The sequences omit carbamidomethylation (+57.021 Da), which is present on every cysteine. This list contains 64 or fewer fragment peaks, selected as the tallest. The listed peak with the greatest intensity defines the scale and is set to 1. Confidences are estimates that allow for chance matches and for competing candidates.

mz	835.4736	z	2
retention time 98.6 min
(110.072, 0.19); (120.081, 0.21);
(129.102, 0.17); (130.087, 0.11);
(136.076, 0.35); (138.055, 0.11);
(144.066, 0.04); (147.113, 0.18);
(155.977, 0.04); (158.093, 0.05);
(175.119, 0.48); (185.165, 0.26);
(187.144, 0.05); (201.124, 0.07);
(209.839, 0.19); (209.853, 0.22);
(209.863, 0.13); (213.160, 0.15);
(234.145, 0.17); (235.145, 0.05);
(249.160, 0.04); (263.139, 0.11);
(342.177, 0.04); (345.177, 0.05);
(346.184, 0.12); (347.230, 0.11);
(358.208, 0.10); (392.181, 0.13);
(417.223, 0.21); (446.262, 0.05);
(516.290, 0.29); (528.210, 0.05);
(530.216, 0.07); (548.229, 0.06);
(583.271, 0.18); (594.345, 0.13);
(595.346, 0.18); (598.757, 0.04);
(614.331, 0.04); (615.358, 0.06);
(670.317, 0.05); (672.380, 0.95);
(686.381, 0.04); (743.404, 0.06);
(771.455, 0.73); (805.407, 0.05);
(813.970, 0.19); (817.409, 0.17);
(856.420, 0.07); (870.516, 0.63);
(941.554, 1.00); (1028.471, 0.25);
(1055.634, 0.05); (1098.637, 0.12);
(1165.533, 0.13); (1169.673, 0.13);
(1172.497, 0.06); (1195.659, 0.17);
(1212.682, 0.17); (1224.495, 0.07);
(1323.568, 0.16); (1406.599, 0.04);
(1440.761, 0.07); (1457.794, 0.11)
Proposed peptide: VISSANR(+0.98)AVVGVVAGGGR (very likely)
Modifications: citrullination on R7; Calculated mass: 1668.9271 Da; Precursor mass error: +3.3 ppm; Share of listed intensity explained: 52%; Bonds covered: 12 of 17; From protein: Large ribosomal subunit protein uL2 (RPL8, P62917); Protein positions: 157-174; Protein's organism: Homo sapiens
Explained peaks:
  941.554 y11
  672.380 y8
  771.455 y9
  870.516 y10
  175.119 y1
  516.290 y6
  185.165 a2
  417.223 y5
  1212.682 y13
  1195.659 y13-17
  213.160 b2
  346.184 y4
  1098.637 y12
  1457.794 y16
  201.124 internal IS
  1440.761 y16-17
  615.358 y7
  158.093 y1-17

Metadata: The specimen is from Homo sapiens. Conditions of this sample: material: stimulated saliva; extract: LysC and trypsin digest; method: nano-LC C18 reversed phase, Q Exactive HF, top12 DDA HCD. The digestion used trypsin. Fragmentation method: HCD.